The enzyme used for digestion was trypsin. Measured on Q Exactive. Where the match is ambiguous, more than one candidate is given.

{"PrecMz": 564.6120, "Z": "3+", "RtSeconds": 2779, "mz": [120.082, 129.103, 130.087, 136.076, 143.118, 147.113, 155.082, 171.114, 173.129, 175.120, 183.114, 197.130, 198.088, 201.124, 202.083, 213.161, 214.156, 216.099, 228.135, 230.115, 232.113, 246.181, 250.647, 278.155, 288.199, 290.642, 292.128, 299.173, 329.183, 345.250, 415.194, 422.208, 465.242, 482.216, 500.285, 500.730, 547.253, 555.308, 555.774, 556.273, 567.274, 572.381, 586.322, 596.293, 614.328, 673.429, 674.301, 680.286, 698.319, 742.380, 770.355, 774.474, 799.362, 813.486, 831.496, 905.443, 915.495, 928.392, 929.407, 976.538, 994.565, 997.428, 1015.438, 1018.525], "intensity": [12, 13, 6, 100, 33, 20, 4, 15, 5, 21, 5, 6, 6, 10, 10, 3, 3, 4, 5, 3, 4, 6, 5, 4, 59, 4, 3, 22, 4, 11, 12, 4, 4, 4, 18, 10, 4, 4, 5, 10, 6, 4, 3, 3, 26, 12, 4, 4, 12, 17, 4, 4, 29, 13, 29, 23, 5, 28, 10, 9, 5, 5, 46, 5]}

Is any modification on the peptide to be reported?
Yes, it carries carbamidomethylation on C5.

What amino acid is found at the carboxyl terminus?
It is arginine (R).

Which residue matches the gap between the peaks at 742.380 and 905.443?
Measured gap 163.063 versus residue mass 163.063: a match to tyrosine (Y).

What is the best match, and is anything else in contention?
  NSNVC(cam)VLYQNPDLR [almost certain, 99%]

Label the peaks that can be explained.
imm Y 136.08; y(1) 175.12; b(2) 202.08; y(4)(2+) 250.65; y(2) 288.20; b(4) 415.19; y(4) 500.29; y(5) 614.33; b(6) 674.30; y(6) 742.38; b(7)-NH3 770.36; y(7) 905.44; y(8) 1018.53
Further peaks fit a co-eluting peptide: AVQIGGTAYGTTQVVVK (3+, m/z 564.65): y(1) 147.11; b(2) 171.11; y(2) 246.18; b(3) 299.17; y(3) 345.25; y(5) 572.38; y(6) 673.43; y(7) 774.47; y(8) 831.50; y(9) 994.57